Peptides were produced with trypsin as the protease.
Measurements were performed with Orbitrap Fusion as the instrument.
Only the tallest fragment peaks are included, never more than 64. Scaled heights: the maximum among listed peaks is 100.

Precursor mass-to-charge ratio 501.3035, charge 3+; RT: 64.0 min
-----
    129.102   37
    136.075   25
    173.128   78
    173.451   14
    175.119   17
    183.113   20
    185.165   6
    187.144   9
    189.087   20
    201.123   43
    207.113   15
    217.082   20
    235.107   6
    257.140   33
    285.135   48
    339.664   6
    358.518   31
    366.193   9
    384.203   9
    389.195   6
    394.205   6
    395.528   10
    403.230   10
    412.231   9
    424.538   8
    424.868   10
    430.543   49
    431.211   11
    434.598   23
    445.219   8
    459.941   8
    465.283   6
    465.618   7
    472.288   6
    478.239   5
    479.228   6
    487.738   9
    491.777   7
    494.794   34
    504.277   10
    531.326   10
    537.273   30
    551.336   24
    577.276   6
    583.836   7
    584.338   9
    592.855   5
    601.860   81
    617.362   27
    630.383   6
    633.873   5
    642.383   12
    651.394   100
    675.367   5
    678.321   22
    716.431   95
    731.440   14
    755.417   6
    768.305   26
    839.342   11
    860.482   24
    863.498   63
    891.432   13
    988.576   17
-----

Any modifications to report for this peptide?
No, there is none to report.

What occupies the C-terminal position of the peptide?
Arginine, written R.

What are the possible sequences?
SLVTIKETVKVER
Certainty: very high

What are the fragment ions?
175.119  y1
403.230  y3
531.326  y4
731.440  y6
860.482  y7
988.576  y8
494.794  y8^2
551.336  y9^2
601.860  y10^2
651.394  y11^2
434.598  y11^3
201.123  b2
592.855  y10-H2O^2
642.383  y11-H2O^2
183.113  b2-H2O
173.128  a2
Likely interfering peptide: HFVITVER [z=2] - b2 285.135, b3 384.203, y4 504.277, y5 617.362, y6 716.431, y7 863.498